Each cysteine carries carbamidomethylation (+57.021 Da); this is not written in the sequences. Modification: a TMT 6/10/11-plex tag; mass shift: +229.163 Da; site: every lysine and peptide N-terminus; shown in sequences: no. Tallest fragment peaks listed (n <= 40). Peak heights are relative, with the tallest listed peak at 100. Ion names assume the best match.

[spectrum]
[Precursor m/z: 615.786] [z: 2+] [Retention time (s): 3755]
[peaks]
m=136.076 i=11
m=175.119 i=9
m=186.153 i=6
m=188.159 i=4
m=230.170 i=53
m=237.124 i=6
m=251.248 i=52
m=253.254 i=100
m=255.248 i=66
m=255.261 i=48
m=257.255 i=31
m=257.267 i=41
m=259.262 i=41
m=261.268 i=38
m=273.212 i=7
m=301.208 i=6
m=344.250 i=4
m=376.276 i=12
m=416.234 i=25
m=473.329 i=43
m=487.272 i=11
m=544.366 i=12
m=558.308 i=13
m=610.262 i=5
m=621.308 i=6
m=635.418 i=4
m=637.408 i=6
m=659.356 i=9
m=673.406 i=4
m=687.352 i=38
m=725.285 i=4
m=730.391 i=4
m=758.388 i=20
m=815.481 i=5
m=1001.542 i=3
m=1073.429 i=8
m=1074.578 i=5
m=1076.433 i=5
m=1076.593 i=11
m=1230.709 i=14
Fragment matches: 175.119 = y1+ | 230.170 = cleaved tag | 610.262 = y5+ | 621.308 = b3+ | 725.285 = y6+
Leading candidate: FEDCTSSR
Assignment confidence: fairly confident, 90%
Modifications: only the fixed ones
Monoisotopic mass: 1229.5549 Da
Bonds covered: 3 of 7
Source protein: RNA helicase (MGAL_10B046676, A0A8B6EDS8)
Measured neutral mass: 1229.557 Da

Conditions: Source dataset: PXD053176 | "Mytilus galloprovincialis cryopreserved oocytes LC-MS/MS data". The specimen is from Mytilus galloprovincialis. Sample conditions: material: oocytes; multiplexed conditions: seawater control, DMSO 1.5 M, ethylene glycol 1.5 M, each cryoprotectant with flash freezing or monitored slow freezing; fraction: 2. The enzyme used for digestion was trypsin. For these measurements the instrument was LTQ Orbitrap Elite.